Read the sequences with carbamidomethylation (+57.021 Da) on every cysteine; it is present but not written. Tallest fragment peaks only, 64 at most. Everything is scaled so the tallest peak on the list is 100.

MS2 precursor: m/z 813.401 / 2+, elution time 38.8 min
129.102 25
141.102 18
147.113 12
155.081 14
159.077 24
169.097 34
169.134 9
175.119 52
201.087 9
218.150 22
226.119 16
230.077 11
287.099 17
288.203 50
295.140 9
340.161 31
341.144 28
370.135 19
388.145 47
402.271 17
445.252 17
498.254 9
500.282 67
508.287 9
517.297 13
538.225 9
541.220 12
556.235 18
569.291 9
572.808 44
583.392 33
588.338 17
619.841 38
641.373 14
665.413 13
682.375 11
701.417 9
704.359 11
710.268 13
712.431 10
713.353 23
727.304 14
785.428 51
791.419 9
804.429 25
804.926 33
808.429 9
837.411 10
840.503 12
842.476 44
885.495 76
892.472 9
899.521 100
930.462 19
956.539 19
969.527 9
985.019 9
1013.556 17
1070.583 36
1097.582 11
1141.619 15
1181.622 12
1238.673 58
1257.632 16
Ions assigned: {"175.12": "y1", "201.09": "b2", "541.22": "b6", "641.37": "y7", "704.36": "y15-18(2+)", "713.35": "y15(2+)", "885.50": "y9", "956.54": "y10", "1257.63": "y13"}
Candidate peptides:
1) AEPAGDEAPFPAGAAVR [good, 90%]
PTMs: none
Molecular formula: C71H108N20O24
Theoretical neutral mass: 1624.7845 Da
Order not shown by the fragments: A1-E2, P3-A4, G5-D6, P9-F10, P11-V16
Probably co-isolated: TGGGDPAGNPTLADAIAK [z=2] - y1 147.11, b2 159.08, y2 218.15, b5 388.15, y4 402.27, y5 517.30, b7 556.24, y6 588.34, y7 701.42, b9 727.30, y9 899.52, y11 1070.58, y12 1141.62, y13 1238.67

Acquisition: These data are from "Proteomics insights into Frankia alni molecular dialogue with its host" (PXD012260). Source species: Frankia alni ACN14a. The sample: strain: ACN14a. The enzyme used for digestion was trypsin. Spectrometer: Q Exactive.